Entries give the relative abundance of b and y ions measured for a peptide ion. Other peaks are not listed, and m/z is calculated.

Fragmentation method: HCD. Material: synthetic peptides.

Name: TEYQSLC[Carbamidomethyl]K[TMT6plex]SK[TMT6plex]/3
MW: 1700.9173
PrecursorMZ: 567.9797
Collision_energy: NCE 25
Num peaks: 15
231.098 340 b2
376.276 70 y1
394.161 90 b3
410.786 120 y3 2+
463.308 130 y2
490.802 480 y4 2+
522.219 40 b4
547.344 270 y5 2+
590.860 999 y6 2+
609.251 30 b5
620.316 50 b8 2+
654.889 450 y7 2+
722.336 30 b6
736.421 729 y8 2+
800.942 20 y9 2+

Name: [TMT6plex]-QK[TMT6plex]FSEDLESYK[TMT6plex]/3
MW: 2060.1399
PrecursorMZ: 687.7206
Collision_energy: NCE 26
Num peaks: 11
376.276 91 y1
539.339 91 y2
539.818 182 b5 2+
597.332 999 b6 2+
626.371 272 y3
653.874 272 b7 2+
718.395 454 b8 2+
755.414 182 y4
761.911 182 b9 2+
852.466 91 y10 2+
868.498 454 y5

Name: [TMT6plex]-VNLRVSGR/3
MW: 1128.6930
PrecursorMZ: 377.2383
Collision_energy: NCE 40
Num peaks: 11
175.119 999 y1
232.140 110 y2
319.172 649 y3
329.239 480 b1
344.217 80 y6 2+
356.737 190 b4 2+
401.238 220 y7 2+
418.241 719 y4
443.282 979 b2
556.366 260 b3
801.469 50 y7

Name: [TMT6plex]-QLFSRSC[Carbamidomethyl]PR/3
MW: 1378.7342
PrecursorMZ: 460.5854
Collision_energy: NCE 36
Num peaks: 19
120.081 869 immonium F
175.119 340 y1
260.121 10 y4 2+
272.172 270 y2
338.171 50 y5 2+
358.229 969 b1
381.687 50 y6 2+
431.261 170 b5 2+
432.202 190 y3
471.313 999 b2
474.777 100 b6 2+
511.764 200 y8 2+
519.234 609 y4
554.792 310 b7 2+
603.319 170 b8 2+
618.381 250 b3
705.413 90 b4
909.436 20 y7
1022.520 10 y8

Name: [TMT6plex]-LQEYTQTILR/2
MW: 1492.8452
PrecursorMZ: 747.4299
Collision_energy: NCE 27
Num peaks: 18
175.119 819 y1
288.203 100 y2
343.254 789 b1
401.287 60 y3
471.313 360 b2
502.335 90 y4
600.355 460 b3
630.393 90 y5
731.441 140 y6
763.419 350 b4
864.466 200 b5
894.504 480 y7
992.525 310 b6
1023.547 440 y8
1093.573 450 b7
1151.605 999 y9
1206.657 370 b8
1319.741 470 b9

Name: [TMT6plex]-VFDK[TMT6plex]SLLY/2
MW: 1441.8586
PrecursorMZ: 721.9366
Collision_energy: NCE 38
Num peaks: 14
182.081 30 y1
295.165 40 y2
329.239 559 b1
474.800 180 b4 2+
476.307 150 b2
518.316 709 b5 2+
574.858 999 b6 2+
591.334 739 b3
631.400 559 b7 2+
852.539 470 y5
948.592 30 b4
967.566 90 y6
1035.624 20 b5
1114.635 210 y7

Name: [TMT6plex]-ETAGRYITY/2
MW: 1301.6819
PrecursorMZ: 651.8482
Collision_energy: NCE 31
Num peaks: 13
182.081 409 y1
283.129 818 y2
359.213 726 b1
372.714 818 b5 2+
454.245 363 b6 2+
460.260 227 b2
510.787 545 b7 2+
531.298 500 b3
561.311 908 b8 2+
588.319 227 b4
772.399 136 y6
843.436 409 y7
944.484 999 y8